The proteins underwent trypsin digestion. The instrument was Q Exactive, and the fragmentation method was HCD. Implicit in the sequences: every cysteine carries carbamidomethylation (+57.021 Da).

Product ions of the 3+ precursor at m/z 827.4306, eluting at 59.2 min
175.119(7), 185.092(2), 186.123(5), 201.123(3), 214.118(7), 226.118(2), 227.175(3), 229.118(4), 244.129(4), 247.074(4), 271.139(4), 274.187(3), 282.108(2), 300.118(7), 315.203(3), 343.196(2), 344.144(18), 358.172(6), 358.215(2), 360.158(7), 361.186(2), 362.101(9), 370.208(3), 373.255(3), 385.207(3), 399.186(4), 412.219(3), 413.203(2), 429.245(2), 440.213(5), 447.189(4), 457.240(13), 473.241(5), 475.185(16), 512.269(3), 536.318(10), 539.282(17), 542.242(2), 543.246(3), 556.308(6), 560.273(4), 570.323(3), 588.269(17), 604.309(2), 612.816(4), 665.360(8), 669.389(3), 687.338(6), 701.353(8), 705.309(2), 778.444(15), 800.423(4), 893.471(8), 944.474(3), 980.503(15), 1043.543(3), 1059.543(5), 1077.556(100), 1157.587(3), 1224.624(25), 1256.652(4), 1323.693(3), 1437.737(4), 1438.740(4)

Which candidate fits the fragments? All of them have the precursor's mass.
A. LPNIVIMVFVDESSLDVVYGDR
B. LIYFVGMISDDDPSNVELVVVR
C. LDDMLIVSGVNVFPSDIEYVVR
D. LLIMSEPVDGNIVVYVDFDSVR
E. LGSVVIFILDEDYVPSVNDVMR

Candidate C: LDDMLIVSGVNVFPSDIEYVVR. Matched b and y ions: 1 for A, 4 for B, 24 for C, 3 for D and 1 for E.

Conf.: 0.99
Matched peaks:
m/z 1077.556: y9
m/z 1224.624: y10
m/z 344.144: b3
m/z 588.269: b5
m/z 539.282: y9^2+
m/z 475.185: b4
m/z 778.444: y6
m/z 980.503: y8
m/z 536.318: y4
m/z 362.101: internal-DDM
m/z 893.471: y7
m/z 701.353: b6
m/z 665.360: y5
m/z 360.158: internal-DML
m/z 175.119: y1
m/z 300.118: internal-PSD
m/z 214.118: internal-VN
m/z 358.172: internal-SGVN
m/z 1059.543: y9-18
m/z 473.241: internal-DMLI
m/z 186.123: internal-VN-28
m/z 271.139: internal-GVN
m/z 229.118: b2
m/z 560.273: a5
m/z 247.074: internal-DM
m/z 1438.740: y12 M+1
m/z 1437.737: y12
m/z 1256.652: b12
m/z 244.129: internal-VSG
m/z 612.816: y10^2+
m/z 447.189: a4
m/z 800.423: b7
m/z 1157.587: b11
m/z 1323.693: y11
m/z 944.474: b9
m/z 201.123: a2
m/z 1043.543: b10
m/z 370.208: internal-GVNV
m/z 373.255: y3
m/z 274.187: y2
m/z 227.175: internal-LI
m/z 542.242: internal-PSDIE
m/z 358.215: internal-MLI
m/z 361.186: internal-NVF
m/z 226.118: internal-VSG-18
m/z 185.092: internal-PS
m/z 705.309: internal-PSDIEY
m/z 282.108: internal-PSD-18
m/z 413.203: internal-PSDI
m/z 343.196: internal-VSGV